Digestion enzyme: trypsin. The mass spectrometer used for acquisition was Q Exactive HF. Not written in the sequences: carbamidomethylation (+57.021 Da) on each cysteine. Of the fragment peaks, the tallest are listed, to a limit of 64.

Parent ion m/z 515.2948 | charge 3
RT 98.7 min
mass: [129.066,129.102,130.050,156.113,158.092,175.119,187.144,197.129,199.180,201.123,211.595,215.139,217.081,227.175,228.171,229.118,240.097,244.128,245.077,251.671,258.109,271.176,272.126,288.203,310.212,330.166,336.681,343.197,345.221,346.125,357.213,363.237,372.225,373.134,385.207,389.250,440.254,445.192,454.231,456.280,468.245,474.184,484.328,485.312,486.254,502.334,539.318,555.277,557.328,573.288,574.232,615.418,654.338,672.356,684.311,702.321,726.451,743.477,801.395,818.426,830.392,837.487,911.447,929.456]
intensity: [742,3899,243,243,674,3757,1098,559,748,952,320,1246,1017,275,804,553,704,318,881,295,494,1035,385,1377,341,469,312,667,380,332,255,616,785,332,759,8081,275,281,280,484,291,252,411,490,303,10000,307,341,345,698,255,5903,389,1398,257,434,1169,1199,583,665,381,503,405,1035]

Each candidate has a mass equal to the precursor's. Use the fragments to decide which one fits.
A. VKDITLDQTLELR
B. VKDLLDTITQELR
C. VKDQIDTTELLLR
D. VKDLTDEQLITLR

It is D, VKDLTDEQLITLR.

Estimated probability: 0.95
Ions assigned: y1 (175.119) | y2 (288.203) | y3 (389.250) | y4 (502.334) | y4++ (251.671) | y5 (615.418) | y6 (743.477) | b2 (228.171) | b3 (343.197) | b4 (456.280) | b5 (557.328) | b6 (672.356) | b6++ (336.681) | b7 (801.395) | b8 (929.456) | y1-NH3 (158.092) | y2-NH3 (271.176) | y3-NH3 (372.225) | y4-H2O (484.328) | y4-NH3 (485.312) | y6-NH3 (726.451) | y6-H2O++ (363.237) | b5-H2O (539.318) | b8-H2O (911.447) | internal LT-CO (187.144) | internal LT-H2O (197.129) | internal LI-CO (199.180) | internal DL-CO (201.123) | internal LT (215.139) | internal TD (217.081) | internal LI (227.175) | internal DL (229.118) | internal EQ-H2O (240.097) | internal KD (244.128) | internal DE (245.077) | internal EQ (258.109) | internal DLT (330.166) | internal TDE (346.125) | internal KDL (357.213) | internal DEQ (373.134) | internal DLTD (445.192) | internal TDEQ (474.184)